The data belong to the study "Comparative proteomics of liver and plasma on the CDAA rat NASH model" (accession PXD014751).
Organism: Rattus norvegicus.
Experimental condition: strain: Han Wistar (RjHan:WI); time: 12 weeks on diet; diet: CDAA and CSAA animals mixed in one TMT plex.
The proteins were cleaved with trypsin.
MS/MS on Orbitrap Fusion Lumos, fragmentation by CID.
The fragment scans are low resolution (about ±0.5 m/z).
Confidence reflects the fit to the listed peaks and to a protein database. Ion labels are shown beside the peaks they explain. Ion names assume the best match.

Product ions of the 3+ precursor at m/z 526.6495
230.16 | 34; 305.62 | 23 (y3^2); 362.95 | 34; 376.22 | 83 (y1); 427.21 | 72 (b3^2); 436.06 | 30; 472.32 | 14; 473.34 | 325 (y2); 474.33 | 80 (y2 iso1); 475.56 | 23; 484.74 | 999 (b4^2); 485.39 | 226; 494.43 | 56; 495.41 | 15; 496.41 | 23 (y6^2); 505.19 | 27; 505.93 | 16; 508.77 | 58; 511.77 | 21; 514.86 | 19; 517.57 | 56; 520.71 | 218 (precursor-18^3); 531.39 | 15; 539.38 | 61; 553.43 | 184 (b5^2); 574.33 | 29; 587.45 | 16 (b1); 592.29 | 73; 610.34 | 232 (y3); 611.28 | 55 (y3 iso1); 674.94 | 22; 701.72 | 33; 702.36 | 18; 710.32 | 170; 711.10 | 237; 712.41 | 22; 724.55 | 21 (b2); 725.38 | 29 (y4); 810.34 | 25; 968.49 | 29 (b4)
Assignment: (tmt)-K(tmt)HEDHPK(tmt) [near certain, 99%]
Modifications: a TMT 6/10/11-plex tag on the N-terminus, a TMT 6/10/11-plex tag on K1 and a TMT 6/10/11-plex tag on K7
Molecular formula: C62[13C]12H119N16[15N]3O18
Mass error: -1.7 ppm
Bond coverage: 6 of 6
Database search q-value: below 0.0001
Protein match: Nucleobindin-2 (Nucb2, Q9JI85)
Taxon: Rattus norvegicus
Neutral mass: 1576.927 Da
Order not shown by the fragments: none